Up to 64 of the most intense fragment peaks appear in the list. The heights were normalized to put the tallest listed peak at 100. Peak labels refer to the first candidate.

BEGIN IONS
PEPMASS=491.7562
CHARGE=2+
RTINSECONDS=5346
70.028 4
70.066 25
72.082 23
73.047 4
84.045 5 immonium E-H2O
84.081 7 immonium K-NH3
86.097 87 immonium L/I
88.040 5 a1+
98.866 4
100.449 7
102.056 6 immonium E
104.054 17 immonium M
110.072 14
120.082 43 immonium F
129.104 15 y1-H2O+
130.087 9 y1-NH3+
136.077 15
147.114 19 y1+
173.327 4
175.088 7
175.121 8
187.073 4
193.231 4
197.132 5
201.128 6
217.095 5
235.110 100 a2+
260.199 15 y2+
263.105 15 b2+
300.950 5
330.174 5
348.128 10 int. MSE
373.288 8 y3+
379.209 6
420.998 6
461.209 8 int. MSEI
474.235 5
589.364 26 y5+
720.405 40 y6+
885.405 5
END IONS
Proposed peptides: {"DFMSEILK": 0.99}
Calculated monoisotopic mass: 981.4841 Da; Precursor error: +14.0 ppm; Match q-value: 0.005; Source protein: Condensin complex subunit 2 (NCAPH, Q15003); Residues: 135-142; Measured neutral mass: 981.498 Da; Termini: one end was not made by the enzyme; Order taken from the database: D1-F2, S4-E5

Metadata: The sample under study is from Homo sapiens. Recorded for this sample: strain: HK-2; material: cells. Cleaved with trypsin. Instrument: Q Exactive; fragmentation: HCD.